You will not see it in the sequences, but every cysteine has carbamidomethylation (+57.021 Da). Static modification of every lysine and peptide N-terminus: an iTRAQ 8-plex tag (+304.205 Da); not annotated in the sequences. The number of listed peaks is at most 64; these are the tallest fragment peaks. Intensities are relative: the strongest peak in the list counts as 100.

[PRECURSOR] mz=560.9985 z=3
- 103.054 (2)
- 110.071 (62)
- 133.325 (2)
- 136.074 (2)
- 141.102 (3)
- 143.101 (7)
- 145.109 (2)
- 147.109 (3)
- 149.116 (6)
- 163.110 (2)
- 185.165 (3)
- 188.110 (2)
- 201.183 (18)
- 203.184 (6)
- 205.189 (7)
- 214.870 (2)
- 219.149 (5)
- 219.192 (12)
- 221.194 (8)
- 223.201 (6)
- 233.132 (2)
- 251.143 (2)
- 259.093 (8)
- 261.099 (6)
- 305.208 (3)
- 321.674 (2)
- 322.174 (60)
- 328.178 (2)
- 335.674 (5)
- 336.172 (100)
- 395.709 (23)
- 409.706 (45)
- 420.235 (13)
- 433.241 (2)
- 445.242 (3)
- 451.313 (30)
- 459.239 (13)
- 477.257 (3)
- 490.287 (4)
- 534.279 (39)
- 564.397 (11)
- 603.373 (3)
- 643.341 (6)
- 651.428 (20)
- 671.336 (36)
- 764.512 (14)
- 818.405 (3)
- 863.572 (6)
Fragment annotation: b4++ at 336.172, immonium H at 110.071, b5++ at 409.706, b3 at 534.279, b4 at 671.336, y1 at 451.313, y3 at 651.428, y4 at 764.512, b1 at 420.235, b6++ at 459.239, y2 at 564.397, y5 at 863.572, a4 at 643.341, b5 at 818.405, tag ion at 305.208, b2 at 477.257
Call: N[Deamidated]GGHFVISIK
Conf.: 0.99
Modified residues: deamidation on N1; Chemical formula: C63[13C]14H125N19[15N]2O20; Mass error: -5.0 ppm; Share of listed intensity explained: 65%; Bond coverage: 9 of 9; Observed mass: 1679.974 Da; Residues the ladder does not order: none

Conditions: Proteins were digested with trypsin. Data acquired on Q Exactive.